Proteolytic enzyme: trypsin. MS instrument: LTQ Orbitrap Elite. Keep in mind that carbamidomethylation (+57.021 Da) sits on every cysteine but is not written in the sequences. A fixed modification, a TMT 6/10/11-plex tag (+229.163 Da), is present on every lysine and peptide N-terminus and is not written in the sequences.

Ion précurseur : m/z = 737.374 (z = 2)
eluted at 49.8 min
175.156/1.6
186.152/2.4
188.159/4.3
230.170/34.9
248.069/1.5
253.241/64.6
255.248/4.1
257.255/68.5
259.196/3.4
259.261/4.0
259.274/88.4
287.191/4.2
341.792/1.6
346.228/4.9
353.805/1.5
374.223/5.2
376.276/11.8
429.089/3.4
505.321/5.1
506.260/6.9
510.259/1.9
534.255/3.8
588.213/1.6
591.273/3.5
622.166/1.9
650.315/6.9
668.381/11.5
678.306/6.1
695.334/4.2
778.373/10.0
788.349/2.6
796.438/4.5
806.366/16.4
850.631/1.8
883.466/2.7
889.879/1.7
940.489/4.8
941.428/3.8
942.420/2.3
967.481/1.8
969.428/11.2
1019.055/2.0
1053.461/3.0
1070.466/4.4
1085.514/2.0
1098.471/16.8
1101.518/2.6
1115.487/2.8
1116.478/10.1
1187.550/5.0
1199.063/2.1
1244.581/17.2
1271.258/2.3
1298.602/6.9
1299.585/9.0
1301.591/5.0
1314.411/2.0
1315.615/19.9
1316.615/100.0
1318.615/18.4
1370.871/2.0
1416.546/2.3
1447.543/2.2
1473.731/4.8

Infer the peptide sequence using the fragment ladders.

For the precursor at m/z 737.374 in charge state 2+, the neutral mass is 1472.733 Da.

Reading from the C-terminal end, the y series starts at water plus a proton (19.018):
y1 376.276: +357.258 = K(+229.16)
y2 505.321: +129.045 = E
y3 668.381: +163.060 = Y
y4 796.438: +128.057 = Q
y5 883.466: +87.028 = S
y6 940.489: +57.023 = G
y8 1187.550: +247.061 = possibly C(+57.02) + S (order not shown)
Gap between the last y ion and the whole peptide (MH+): 286.19 = G with the terminal +229.16

From a start of one proton (1.007), the b ions read from the N-terminal end:
b1 287.191: +286.184 = G with the terminal +229.16
b2 374.223: +87.032 = S
b3 534.255: +160.032 = C(+57.02)
b4 591.273: +57.018 = G
b5 678.306: +87.033 = S
b6 806.366: +128.060 = Q
b7 969.428: +163.062 = Y
b8 1098.471: +129.043 = E
Step from the last b ion to MH+ less water: 357.26 = K(+229.16)

We match the spectrum to GSCGSQYEK, calculated mass 1472.734 Da.

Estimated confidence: 0.99
Assignments:
376.276	y1+
505.321	y2+
668.381	y3+
796.438	y4+
883.466	y5+
940.489	y6+
1187.550	y8+
287.191	b1+
374.223	b2+
534.255	b3+
591.273	b4+
678.306	b5+
806.366	b6+
969.428	b7+
1098.471	b8+
788.349	b6-H2O+
259.196	a1+
346.228	a2+
506.260	a3+
650.315	a5+
778.373	a6+
941.428	a7+
1473.731	precursor+
230.170	intact tag